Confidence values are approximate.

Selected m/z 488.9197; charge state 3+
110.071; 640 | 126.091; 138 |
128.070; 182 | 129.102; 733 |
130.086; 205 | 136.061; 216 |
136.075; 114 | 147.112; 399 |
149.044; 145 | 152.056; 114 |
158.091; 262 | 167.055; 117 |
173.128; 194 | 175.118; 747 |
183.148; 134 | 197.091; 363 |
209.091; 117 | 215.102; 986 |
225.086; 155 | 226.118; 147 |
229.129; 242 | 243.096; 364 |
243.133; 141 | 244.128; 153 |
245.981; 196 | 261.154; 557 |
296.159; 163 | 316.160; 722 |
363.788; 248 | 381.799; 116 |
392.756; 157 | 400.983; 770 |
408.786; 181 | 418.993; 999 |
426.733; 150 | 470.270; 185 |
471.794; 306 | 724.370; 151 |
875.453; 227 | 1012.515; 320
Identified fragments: 147.11 y1, 261.15 y2, 875.45 y8, 1012.52 y9, 243.10 b2, 129.10 y1-18, 130.09 y1-17, 244.13 y2-17, 225.09 b2-18, 128.07 a1, 215.10 a2, 110.07 immonium H
Putative IDs:
1. (+26.02)-ESPLHGTQNTINK - 0.40
Neutral mass: 1463.737 Da

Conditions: Species: Homo sapiens. Sample conditions: strain: HEK293T; material: cell lysate pulldown; extract: neutravidin affinity pulldown. Proteins were cut into peptides with trypsin. The instrument in this experiment was Orbitrap Exploris 480. The peak lists were processed by MaxQuant, which moves fragments of known charge to their 1+ m/z.